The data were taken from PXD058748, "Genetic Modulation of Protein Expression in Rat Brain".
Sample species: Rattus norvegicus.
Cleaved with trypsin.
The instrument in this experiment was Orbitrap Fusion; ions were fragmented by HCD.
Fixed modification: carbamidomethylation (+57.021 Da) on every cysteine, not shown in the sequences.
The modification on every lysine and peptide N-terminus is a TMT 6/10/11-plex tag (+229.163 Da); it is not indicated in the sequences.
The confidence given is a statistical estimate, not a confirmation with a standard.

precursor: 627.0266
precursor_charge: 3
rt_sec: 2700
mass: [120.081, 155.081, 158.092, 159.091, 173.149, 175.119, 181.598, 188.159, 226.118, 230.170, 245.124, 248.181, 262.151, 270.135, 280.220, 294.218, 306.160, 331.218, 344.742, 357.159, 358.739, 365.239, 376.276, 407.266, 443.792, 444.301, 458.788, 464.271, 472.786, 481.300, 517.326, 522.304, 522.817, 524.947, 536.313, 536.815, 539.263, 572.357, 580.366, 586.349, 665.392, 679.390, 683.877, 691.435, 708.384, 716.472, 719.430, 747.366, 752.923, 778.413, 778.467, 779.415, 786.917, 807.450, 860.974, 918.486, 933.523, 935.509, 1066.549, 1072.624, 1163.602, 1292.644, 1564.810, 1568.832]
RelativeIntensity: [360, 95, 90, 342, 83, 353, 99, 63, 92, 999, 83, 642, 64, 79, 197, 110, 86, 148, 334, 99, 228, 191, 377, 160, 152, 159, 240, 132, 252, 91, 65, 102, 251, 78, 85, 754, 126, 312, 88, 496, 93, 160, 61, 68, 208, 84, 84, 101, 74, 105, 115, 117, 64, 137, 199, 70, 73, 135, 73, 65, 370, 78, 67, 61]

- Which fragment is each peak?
  175.119 (y1), 262.151 (y2), 522.304 (y4), 708.384 (y5), 807.450 (y6), 935.509 (y7), 1066.549 (y8), 1163.602 (y9), 1292.644 (y10), 294.218 (b1++), 716.472 (b2), 358.739 (b2++), 407.266 (b3++), 472.786 (b4++), 1072.624 (b5), 536.815 (b5++), 586.349 (b6++), 679.390 (b7++), 752.923 (b8++), 158.092 (y1-NH3), 245.124 (y2-NH3), 918.486 (y7-NH3), 464.271 (b4-NH3++), 357.159 (int. PMQ), 120.081 (imm. F), 159.091 (imm. W), 230.170 (cleaved tag)

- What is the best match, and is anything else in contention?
  * KEPMQVWFLSR, probability 0.99

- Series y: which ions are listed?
  y1, y2, y4, y5, y6, y7, y8, y9 and y10.